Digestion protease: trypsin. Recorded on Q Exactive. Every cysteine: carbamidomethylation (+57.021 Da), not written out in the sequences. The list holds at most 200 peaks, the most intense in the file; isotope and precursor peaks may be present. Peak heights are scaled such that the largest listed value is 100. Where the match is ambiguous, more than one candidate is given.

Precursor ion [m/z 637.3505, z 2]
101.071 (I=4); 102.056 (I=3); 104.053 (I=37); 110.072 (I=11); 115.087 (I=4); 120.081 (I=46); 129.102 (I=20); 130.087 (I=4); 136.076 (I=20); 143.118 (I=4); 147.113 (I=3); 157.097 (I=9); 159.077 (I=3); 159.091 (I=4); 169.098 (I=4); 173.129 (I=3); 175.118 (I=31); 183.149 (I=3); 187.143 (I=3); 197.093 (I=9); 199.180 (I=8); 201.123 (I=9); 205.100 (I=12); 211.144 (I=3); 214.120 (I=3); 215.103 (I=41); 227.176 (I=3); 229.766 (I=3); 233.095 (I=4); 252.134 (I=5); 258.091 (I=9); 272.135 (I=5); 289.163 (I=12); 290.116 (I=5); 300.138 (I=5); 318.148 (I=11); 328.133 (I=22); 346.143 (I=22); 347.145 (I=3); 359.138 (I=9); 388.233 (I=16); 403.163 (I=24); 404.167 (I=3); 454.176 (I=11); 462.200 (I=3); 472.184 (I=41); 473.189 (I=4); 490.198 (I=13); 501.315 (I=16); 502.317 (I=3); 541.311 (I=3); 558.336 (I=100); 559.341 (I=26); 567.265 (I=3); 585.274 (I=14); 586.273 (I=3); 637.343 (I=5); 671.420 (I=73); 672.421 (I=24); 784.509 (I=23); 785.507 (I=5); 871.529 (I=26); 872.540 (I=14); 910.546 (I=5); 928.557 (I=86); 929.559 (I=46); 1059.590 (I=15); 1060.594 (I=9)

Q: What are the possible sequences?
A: [Acetyl]-ATMGSLIGLVNR (prob. 0.99)

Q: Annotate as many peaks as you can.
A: 104.053 = imm(M) | 173.129 = SL-CO internal | 175.118 = y1 | 197.093 = b2-H2O | 199.180 = LI-CO internal | 201.123 = SL internal | 205.100 = TM-CO internal | 214.120 = VN internal | 215.103 = b2 | 227.176 = LI internal | 233.095 = TM internal | 272.135 = y2-NH3 | 289.163 = y2 | 290.116 = TMG internal | 318.148 = a3 | 328.133 = b3-H2O | 346.143 = b3 | 347.145 = b3 M+1 | 388.233 = y3 | 403.163 = b4 | 404.167 = b4 M+1 | 462.200 = a5 | 472.184 = b5-H2O | 473.189 = b5-H2O M+1 | 490.198 = b5 | 501.315 = y4 | 502.317 = y4 M+1 | 541.311 = y5-NH3 | 558.336 = y5 | 559.341 = y5 M+1 | 585.274 = b6-H2O | 586.273 = b6-H2O M+1 | 671.420 = y6 | 672.421 = y6 M+1 | 784.509 = y7 | 785.507 = y7 M+1 | 871.529 = y8 | 872.540 = y8 M+1 | 910.546 = y9-H2O | 928.557 = y9 | 929.559 = y9 M+1 | 1059.590 = y10 | 1060.594 = y10 M+1

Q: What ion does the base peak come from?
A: The peak at m/z 558.336 is y5: the last 5 residues (GLVNR), charge 1+.

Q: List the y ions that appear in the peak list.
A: y1, y2, y3, y4, y5, y6, y7, y8, y9 and y10.